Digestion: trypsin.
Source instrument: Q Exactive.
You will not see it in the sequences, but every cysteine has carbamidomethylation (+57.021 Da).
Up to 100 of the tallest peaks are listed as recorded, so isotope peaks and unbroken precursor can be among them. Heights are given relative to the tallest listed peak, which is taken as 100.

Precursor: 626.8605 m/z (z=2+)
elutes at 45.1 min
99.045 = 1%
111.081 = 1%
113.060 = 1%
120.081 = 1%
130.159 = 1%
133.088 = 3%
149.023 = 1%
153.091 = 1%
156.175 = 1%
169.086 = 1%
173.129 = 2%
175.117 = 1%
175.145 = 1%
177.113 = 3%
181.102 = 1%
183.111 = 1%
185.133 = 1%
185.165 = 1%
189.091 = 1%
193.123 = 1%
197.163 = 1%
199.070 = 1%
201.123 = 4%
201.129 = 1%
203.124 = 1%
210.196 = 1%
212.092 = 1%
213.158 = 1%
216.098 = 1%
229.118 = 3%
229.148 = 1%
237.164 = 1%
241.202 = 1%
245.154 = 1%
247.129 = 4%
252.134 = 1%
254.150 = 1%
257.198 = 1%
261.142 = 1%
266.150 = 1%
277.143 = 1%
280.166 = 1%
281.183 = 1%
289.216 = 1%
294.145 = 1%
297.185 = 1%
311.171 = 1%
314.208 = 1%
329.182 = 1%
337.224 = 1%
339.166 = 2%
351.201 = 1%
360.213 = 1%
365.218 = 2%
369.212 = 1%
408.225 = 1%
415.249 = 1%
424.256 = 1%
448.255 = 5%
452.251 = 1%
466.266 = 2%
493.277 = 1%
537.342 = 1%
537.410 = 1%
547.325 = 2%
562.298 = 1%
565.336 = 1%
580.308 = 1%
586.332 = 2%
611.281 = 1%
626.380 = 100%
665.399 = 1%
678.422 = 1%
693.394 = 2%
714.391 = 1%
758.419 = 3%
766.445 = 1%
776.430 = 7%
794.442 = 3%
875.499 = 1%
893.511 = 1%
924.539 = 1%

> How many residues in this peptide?
Its length is 12 residues.

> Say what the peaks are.
y2 +DL 247.129
y3 +L 360.213
y9 924.539
b2 +QS 216.098
b3 +L 329.182
b6 +PPG 580.308
b7 +L 693.394
b8 +T 794.442
b9 +V 893.511
y2-H2O 229.118
b2-NH3 199.070
b3-H2O 311.171
b4-H2O 408.225
b6-H2O 562.298
b8-H2O 776.430
b9-H2O 875.499
a7 665.399
a8 766.445
internal-PPG 252.134
internal-LTV 314.208
internal-LPPG 365.218
internal-PGLT 369.212
internal-PPGLT 466.266
internal-PPGLTV 565.336

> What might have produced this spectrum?
1. QSLPPGLTVLDL: 99%

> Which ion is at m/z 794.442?
m/z 794.442 = b8; the first 8 residues (QSLPPGLT), charge 1+.